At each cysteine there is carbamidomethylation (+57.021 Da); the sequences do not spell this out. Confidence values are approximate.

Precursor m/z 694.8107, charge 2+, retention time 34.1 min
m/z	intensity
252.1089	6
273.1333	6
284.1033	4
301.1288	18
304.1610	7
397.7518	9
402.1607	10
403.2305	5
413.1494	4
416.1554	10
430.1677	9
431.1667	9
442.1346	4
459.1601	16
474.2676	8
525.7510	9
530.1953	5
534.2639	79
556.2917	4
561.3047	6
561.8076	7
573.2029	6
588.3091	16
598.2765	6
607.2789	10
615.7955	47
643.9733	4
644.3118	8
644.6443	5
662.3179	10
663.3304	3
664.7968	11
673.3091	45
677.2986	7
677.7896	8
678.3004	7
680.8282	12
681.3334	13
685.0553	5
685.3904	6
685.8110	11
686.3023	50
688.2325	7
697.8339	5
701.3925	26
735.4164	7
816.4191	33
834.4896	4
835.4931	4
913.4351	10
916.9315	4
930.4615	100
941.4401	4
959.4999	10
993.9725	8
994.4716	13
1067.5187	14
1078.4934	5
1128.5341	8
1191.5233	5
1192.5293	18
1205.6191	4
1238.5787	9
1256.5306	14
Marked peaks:
930.4615	y8
534.2639	y9++
686.3023	precursor-NH3++
615.7955	y10++
816.4191	y7
701.3925	y6
301.1288	int(YH)
588.3091	y5
459.1601	b3
1067.5187	y9
685.8110	precursor-H2O++
607.2789	y10-NH3++
913.4351	y8-NH3
431.1667	a3
525.7510	y9-NH3++
474.2676	y4
304.1610	y2
688.2325	b5
573.2029	b4
273.1333	int(YH-CO)
252.1089	int(HN)
403.2305	y3
530.1953	int(YHND)
Likeliest peptide: [+43.0058]-DYHNDLNAVER
Match probability: 0.99
Modifications: carbamylation on the N-terminus | Error: -3.5 ppm | Explained intensity: 59% | Protein match: Kelch-like protein 22 (KLHL22, Q53GT1) | Species: Homo sapiens | Precursor neutral mass: 1387.607 Da

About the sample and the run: Species: Homo sapiens. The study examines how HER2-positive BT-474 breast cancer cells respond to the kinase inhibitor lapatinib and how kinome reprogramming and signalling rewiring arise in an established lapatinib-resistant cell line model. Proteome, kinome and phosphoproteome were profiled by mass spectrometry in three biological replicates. Conditions of this sample: strain: BT-474; material: cultured breast cancer cells; extract: full proteome, hydrophilic strong anion exchange fractionation; fraction: 18. Cleaved with trypsin. Tandem mass spectra were obtained by HCD.